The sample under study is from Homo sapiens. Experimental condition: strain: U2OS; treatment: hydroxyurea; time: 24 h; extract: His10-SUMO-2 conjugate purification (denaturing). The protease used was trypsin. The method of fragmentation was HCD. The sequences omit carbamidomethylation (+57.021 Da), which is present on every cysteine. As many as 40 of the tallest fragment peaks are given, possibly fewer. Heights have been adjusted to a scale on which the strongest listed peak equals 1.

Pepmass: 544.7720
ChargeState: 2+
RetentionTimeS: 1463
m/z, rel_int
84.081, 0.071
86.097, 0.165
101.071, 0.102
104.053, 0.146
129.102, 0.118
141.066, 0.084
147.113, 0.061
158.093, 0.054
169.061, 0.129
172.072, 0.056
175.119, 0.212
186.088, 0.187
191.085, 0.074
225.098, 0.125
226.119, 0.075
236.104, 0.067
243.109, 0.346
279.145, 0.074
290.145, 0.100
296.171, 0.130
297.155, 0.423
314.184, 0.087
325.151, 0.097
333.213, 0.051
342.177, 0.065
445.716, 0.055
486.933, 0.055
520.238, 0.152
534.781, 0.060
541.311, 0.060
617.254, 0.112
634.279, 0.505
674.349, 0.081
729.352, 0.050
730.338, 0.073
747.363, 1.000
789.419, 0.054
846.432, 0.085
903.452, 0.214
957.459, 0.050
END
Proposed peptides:
1. ANGVLNTEDR: high
Modifications: none
Theoretical neutral mass: 1087.5258 Da
Mass error: +3.3 ppm
Intensity explained: 67%
Observed mass: 1087.529 Da
Explained peaks: y6 (747.363), y5 (634.279), b3 (243.109), y8 (903.452), y1 (175.119), b2 (186.088), imm(L/I) (86.097), y4 (520.238), b2-17 (169.061), b3-18 (225.098), y5-17 (617.254), y2 (290.145), b4-17 (325.151), a4 (314.184), y7 (846.432), y6-17 (730.338), b4 (342.177), int. NG (172.072), a2 (158.093), y6-18 (729.352)